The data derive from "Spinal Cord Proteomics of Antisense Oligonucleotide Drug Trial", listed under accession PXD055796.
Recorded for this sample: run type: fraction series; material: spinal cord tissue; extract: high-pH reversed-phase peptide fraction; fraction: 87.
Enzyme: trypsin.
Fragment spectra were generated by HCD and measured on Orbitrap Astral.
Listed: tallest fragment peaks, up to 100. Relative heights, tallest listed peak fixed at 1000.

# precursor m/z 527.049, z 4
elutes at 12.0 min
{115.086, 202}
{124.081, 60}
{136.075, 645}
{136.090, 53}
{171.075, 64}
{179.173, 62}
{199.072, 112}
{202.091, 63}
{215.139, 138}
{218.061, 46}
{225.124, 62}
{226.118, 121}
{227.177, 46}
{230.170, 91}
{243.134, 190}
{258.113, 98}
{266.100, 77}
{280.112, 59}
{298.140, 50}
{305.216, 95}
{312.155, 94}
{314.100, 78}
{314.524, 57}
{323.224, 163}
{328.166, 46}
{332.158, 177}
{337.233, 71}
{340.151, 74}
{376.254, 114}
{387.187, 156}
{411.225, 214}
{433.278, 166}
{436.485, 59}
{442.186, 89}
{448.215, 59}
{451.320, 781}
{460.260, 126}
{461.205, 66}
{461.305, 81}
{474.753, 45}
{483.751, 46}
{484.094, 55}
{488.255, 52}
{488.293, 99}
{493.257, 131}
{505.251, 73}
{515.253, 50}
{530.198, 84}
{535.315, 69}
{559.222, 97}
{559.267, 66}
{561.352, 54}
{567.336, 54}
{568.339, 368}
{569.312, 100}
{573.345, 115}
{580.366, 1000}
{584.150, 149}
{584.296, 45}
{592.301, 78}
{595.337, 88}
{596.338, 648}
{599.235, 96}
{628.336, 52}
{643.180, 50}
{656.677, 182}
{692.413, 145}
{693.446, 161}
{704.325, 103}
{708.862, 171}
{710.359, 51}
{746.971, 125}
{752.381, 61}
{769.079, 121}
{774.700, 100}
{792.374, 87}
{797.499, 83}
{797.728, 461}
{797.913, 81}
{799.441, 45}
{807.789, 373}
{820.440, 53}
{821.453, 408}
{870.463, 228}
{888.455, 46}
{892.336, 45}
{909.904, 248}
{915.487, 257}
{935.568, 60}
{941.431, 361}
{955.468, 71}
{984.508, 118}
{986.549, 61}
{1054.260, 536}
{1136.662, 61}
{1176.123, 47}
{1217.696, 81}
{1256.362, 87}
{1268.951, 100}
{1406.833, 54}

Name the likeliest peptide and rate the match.
[+304.2071]-AGYPQYVSEILEK[+304.2071]
Estimated probability: 99%
Other possibilities: none in contention

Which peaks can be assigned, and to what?
136.075 [immonium Y], 305.216 [intact tag], 376.254 [b1+], 433.278 [b2+], 451.320 [y1+], 488.255 [int PQYV], 568.339 [a3+], 580.366 [y2+], 596.338 [b3+], 693.446 [y3+], 704.325 [int PQYVSE], 821.453 [b5+], 935.568 [y5+], 984.508 [b6+]

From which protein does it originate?
Leucine-rich PPR motif-containing protein, mitochondrial (LRPPRC, P42704), residues 315 to 327.

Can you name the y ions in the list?
y1, y2, y3 and y5.